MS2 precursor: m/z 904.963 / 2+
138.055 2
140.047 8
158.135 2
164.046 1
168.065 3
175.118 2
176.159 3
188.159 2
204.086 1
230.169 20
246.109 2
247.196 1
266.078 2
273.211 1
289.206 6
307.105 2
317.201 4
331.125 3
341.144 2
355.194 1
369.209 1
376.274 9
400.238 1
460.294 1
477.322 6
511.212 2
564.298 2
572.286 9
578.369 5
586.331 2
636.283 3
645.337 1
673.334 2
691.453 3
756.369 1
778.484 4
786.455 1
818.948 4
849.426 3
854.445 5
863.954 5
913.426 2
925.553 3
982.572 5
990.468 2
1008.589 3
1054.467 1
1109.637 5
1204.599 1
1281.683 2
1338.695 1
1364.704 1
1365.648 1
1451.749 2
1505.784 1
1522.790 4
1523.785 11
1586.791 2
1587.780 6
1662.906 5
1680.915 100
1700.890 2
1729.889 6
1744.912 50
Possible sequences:
  (tmt)-SM(ox)GDTM(ox)FSLTTK(tmt) (confidence 90%)
Formula: C71[13C]8H131N15[15N]2O26S2
Monoisotopic mass: 1807.9102 Da
Explained intensity: 25%
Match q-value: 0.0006
From protein: Sorting nexin-2 (NEMVEDRAFT_v1g134716, A7SW17)
Peak identities:
230.17	intact tag
289.21	a1
317.20	b1
376.27	y1
400.24	b2-CH4SO
460.29	y2-NH3
477.32	y2
572.29	b4-CH4SO
578.37	y3
636.28	b4
673.33	b5-CH4SO
691.45	y4
778.48	y5
925.55	y6
1008.59	y7-CH4SO
1054.47	b8-CH4SO
1109.64	y8-CH4SO
1281.68	y10-CH4SO

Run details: The sample material stems from Nematostella vectensis. Sample conditions: material: decellularized mesoglea (extracellular matrix). Protein cleavage by trypsin. The peptides were measured on Q Exactive.